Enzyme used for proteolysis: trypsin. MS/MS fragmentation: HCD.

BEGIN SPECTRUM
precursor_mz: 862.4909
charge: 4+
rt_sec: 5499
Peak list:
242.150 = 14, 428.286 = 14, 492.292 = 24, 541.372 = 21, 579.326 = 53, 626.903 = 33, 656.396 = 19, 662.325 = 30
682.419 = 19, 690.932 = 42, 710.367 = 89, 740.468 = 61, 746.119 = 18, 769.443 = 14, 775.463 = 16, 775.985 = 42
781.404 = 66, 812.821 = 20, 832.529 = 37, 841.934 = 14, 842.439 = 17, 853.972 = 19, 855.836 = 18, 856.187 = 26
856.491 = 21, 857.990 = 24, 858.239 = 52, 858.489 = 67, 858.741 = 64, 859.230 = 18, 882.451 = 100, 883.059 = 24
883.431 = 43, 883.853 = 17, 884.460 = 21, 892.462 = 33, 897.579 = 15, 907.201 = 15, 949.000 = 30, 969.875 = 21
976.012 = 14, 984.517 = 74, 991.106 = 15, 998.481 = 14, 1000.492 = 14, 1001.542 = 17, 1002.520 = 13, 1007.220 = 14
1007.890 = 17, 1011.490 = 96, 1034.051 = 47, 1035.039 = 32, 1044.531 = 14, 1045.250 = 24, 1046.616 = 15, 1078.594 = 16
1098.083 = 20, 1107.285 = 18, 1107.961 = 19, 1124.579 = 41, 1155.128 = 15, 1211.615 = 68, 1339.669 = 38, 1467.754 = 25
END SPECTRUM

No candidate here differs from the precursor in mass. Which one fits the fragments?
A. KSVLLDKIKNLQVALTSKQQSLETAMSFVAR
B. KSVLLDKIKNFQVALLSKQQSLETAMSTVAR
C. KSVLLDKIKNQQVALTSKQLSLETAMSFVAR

Choose A, KSVLLDKIKNLQVALTSKQQSLETAMSFVAR.

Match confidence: very high, 99%
Explained peaks: 492.292 y4, 579.326 y5, 710.367 y6, 781.404 y7, 882.451 y8, 1011.490 y9, 1124.579 y10, 1211.615 y11, 1339.669 y12, 841.934 y15^2, 892.462 y16^2, 949.000 y17^2, 984.517 y18^2, 1034.051 y19^2, 1098.083 y20^2, 1007.220 y27^3, 428.286 b4, 541.372 b5, 656.396 b6, 897.579 b8, 626.903 b11^2, 690.932 b12^2, 740.468 b13^2, 775.985 b14^2, 832.529 b15^2, 883.059 b16^2, 746.119 b20^3, 812.821 b22^3, 855.836 b23^3, 976.012 y18-NH3^2, 682.419 b12-NH3^2, 857.990 p-H2O^4, 858.239 p-NH3^4, 242.150 internal-LQ, 842.439 y15^2 M+1, 858.489 p-NH3^4 M+1, 858.741 p-NH3^4 M+2